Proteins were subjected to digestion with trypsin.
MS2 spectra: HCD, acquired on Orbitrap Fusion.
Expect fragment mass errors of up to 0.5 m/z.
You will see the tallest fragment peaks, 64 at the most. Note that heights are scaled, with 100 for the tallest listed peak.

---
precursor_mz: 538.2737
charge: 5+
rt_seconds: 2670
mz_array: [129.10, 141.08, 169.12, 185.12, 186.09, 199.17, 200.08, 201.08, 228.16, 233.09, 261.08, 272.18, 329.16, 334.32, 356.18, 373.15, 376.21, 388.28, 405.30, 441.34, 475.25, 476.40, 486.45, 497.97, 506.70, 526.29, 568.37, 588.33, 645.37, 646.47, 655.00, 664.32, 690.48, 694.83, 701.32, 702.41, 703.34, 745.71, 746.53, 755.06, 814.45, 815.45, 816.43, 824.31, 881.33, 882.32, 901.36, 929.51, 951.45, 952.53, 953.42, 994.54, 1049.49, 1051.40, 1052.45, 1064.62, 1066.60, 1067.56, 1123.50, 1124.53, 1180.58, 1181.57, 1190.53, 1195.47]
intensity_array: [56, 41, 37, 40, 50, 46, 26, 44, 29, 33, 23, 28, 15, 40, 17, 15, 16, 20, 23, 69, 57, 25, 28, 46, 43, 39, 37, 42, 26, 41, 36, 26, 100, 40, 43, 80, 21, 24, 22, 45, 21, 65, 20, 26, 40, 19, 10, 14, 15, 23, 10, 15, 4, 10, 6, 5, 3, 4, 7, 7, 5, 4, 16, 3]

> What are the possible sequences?
ANPGIHFDVDLEAQEVKAGEKTYR - 0.99

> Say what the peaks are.
824.31 = y7, 952.53 = y8 +K, 1051.40 = y9 +V, 526.29 = y9++, 1180.58 = y10 +E, 755.06 = y13++ +EAQ, 186.09 = b2 +AN, 951.45 = b9, 1066.60 = b10 +D, 655.00 = b12++ +LE, 690.48 = y12++ or b13++, 953.42 = y8 M+1, 1052.45 = y9 M+1, 1181.57 = y10 M+1